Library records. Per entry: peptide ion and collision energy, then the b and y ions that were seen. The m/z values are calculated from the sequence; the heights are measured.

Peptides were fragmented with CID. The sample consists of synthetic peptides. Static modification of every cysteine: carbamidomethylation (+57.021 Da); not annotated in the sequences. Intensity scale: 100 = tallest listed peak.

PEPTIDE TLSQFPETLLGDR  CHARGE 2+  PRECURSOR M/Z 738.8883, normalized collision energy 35
302.171; 1% [b3]
347.167; 7% [y3]
430.230; 3% [b4]
460.251; 7% [y4]
524.277; 6% [y9²⁺]
573.336; 3% [y5]
577.298; 22% [b5]
588.306; 2% [y10²⁺]
631.822; 36% [y11²⁺]
674.383; 4% [y6]
688.364; 1% [y12²⁺]
803.426; 4% [y7]
900.479; 100% [y8]
904.441; 2% [b8]
1017.525; 3% [b9]
1047.547; 36% [y9]
1130.609; 6% [b10]
1175.605; 4% [y10]
1262.638; 11% [y11]
1302.658; 1% [b12]

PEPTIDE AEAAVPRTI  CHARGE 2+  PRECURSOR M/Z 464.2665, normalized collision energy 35
201.087; 12% [b2]
272.124; 11% [b3]
343.161; 12% [b4]
364.227; 6% [y7²⁺]
398.719; 2% [b8²⁺]
428.748; 2% [y8²⁺]
442.230; 71% [b5]
486.303; 100% [y4]
585.372; 17% [y5]
656.409; 11% [y6]
727.446; 24% [y7]

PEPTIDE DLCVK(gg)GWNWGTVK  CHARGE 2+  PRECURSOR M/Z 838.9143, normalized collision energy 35
246.181; 2% [y2]
347.229; 3% [y3]
389.149; 22% [b3]
404.250; 10% [y4]
487.232; 1% [b7²⁺]
488.217; 11% [b4]
590.330; 16% [y5]
595.309; 7% [y9²⁺]
644.844; 9% [y10²⁺]
704.373; 27% [y6]
716.327; 17% [b11²⁺]
724.859; 56% [y11²⁺]
730.355; 24% [b5]
765.862; 2% [b12²⁺]
781.401; 38% [y12²⁺]
787.377; 5% [b6]
890.452; 15% [y7]
947.473; 100% [y8]
973.456; 11% [b7]
1087.499; 6% [b8]
1189.611; 46% [y9]
1273.578; 6% [b9]
1288.680; 14% [y10]
1330.600; 2% [b10]
1431.647; 3% [b11]
1448.710; 1% [y11]
1530.716; 6% [b12]

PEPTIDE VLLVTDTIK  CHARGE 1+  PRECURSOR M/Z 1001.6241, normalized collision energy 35
326.244; 35% [b3]
361.245; 32% [y3]
425.312; 45% [b4]
476.271; 32% [y4]
526.360; 26% [b5]
577.319; 100% [y5]
641.387; 26% [b6]
676.388; 52% [y6]
742.435; 91% [b7]
789.472; 65% [y7]
855.519; 41% [b8]
902.556; 6% [y8]

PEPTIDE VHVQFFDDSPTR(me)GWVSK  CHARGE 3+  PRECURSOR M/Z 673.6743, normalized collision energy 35
234.145; 1% [y2]
237.135; 13% [b2]
336.203; 9% [b3]
464.262; 2% [b4]
516.285; 25% [y9²⁺]
519.293; 2% [y4]
573.799; 10% [y10²⁺]
576.314; 1% [y5]
586.772; 1% [b10²⁺]
611.330; 2% [b5]
631.312; 4% [y11²⁺]
637.296; 3% [b11²⁺]
704.846; 4% [y12²⁺]
722.354; 2% [b12²⁺]
758.398; 1% [b6]
778.381; 12% [y13²⁺]
842.410; 25% [y14²⁺]
843.905; 9% [b14²⁺]
847.478; 1% [y7]
873.425; 3% [b7]
891.944; 100% [y15²⁺]
893.439; 26% [b15²⁺]
936.955; 3% [b16²⁺]
944.531; 1% [y8]
960.474; 2% [y16²⁺]
988.452; 9% [b8]
1031.563; 2% [y9]

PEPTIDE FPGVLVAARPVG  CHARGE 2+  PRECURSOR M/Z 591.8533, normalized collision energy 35
245.128; 5% [b2]
272.160; 12% [y3]
302.150; 9% [b3]
401.218; 26% [b4]
428.262; 16% [y4]
456.277; 11% [b9²⁺]
469.793; 4% [y10²⁺]
499.299; 32% [y5]
504.803; 3% [b10²⁺]
514.302; 32% [b5]
518.319; 23% [y11²⁺]
554.337; 8% [b11²⁺]
570.336; 76% [y6]
613.371; 24% [b6]
669.404; 82% [y7]
684.408; 14% [b7]
755.445; 8% [b8]
782.488; 100% [y8]
881.557; 6% [y9]
911.546; 30% [b9]
938.578; 25% [y10]
1035.631; 2% [y11]